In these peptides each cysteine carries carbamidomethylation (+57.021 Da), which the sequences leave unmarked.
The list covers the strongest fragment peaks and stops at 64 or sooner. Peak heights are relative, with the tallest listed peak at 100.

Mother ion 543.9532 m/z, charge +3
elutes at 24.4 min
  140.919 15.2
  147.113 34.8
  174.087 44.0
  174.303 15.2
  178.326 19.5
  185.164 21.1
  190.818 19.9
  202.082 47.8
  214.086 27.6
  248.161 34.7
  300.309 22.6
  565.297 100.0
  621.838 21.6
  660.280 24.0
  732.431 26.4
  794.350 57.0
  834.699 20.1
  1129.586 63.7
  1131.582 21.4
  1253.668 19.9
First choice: NSSVIPDANGGLKETK
Estimated confidence: good, 90%
Also possible: n/a
PTMs: none
Molecular formula: C68H116N20O26
Error: +0.5 ppm
Bonds covered: 6 of 15
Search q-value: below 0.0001
Protein's organism: Saccharomyces cerevisiae
Observed mass: 1628.838 Da
What each peak is:
* 565.297 = y11^2
* 1129.586 = y11
* 202.082 = b2
* 174.087 = a2
* 147.113 = y1
* 248.161 = y2
* 732.431 = y7
* 621.838 = y12^2

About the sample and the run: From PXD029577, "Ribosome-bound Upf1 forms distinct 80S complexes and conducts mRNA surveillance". Taxonomy: Saccharomyces cerevisiae. Sample conditions: method: Orbitrap Fusion Lumos, C-terminal FLAG tag dataset. Proteins were digested with trypsin.